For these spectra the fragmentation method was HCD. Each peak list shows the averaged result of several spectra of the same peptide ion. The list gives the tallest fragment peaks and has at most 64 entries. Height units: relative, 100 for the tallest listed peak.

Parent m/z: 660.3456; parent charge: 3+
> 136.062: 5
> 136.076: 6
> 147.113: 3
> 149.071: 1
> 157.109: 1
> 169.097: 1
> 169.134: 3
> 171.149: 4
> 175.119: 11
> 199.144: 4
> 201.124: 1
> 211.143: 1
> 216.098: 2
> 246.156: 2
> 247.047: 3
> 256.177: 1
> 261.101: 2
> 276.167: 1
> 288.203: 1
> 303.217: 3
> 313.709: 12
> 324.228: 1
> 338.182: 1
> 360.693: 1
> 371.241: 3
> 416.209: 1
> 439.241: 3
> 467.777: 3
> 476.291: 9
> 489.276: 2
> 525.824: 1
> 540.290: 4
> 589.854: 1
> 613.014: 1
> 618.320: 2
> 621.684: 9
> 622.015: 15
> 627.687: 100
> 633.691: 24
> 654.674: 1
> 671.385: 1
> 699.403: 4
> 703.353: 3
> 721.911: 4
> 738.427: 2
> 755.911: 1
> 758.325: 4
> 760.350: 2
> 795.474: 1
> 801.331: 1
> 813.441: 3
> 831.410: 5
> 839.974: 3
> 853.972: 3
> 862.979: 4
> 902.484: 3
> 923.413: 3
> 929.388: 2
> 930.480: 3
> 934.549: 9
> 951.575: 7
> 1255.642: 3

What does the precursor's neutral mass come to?
The calculation (m/z − 1.00728) × 3 returns 1978.015 Da.

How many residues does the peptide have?
17 residues long.

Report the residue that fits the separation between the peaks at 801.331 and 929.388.
The step is 128.057; glutamine (Q) has residue mass 128.059 and matches it.

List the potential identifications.
RVGGS(+79.97)TYQVPVEVRPVR 90%; else RVGGST(+79.97)YQVPVEVRPVR 5%
The doubt is over which residue is modified.

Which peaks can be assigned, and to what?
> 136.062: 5 n/a
> 136.076: 6 Imm-Y
> 147.113: 3 n/a
> 149.071: 1 n/a
> 157.109: 1 y1-H2O
> 169.097: 1 n/a
> 169.134: 3 n/a
> 171.149: 4 n/a
> 175.119: 11 y1
> 199.144: 4 n/a
> 201.124: 1 n/a
> 211.143: 1 n/a
> 216.098: 2 n/a
> 246.156: 2 n/a
> 247.047: 3 n/a
> 256.177: 1 b2
> 261.101: 2 n/a
> 276.167: 1 n/a
> 288.203: 1 n/a
> 303.217: 3 n/a
> 313.709: 12 y5++
> 324.228: 1 n/a
> 338.182: 1 n/a
> 360.693: 1 n/a
> 371.241: 3 y3
> 416.209: 1 b8-H3PO4++
> 439.241: 3 b5-H3PO4
> 467.777: 3 y8-NH3++
> 476.291: 9 y8++
> 489.276: 2 n/a
> 525.824: 1 y9++
> 540.290: 4 b6-H3PO4
> 589.854: 1 y10++
> 613.014: 1 n/a
> 618.320: 2 n/a
> 621.684: 9 n/a
> 622.015: 15 n/a
> 627.687: 100 parent-H3PO4+++
> 633.691: 24 n/a
> 654.674: 1 parent-NH3+++
> 671.385: 1 y11++
> 699.403: 4 n/a
> 703.353: 3 b7-H3PO4
> 721.911: 4 y12++
> 738.427: 2 y6-NH3
> 755.911: 1 b14-H3PO4++
> 758.325: 4 n/a
> 760.350: 2 n/a
> 795.474: 1 n/a
> 801.331: 1 b7
> 813.441: 3 y15-H3PO4++
> 831.410: 5 b8-H3PO4
> 839.974: 3 n/a
> 853.972: 3 b16-H3PO4++
> 862.979: 4 y16-H3PO4++
> 902.484: 3 n/a
> 923.413: 3 n/a
> 929.388: 2 b8
> 930.480: 3 b9-H3PO4
> 934.549: 9 y8-NH3
> 951.575: 7 y8
> 1255.642: 3 b12-H3PO4

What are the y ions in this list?
y1, y3, y5, y8, y9, y10, y11 and y12.

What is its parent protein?
Small ribosomal subunit protein uS7 (rpsG, P02359), residues 79 to 95.

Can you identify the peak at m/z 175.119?
It is y1 at m/z 175.119: the last residue (R), charge 1+.

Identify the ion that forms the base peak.
The ion parent-H3PO4+++ gives the peak at m/z 627.687; it corresponds to the whole peptide after loss of phosphoric acid.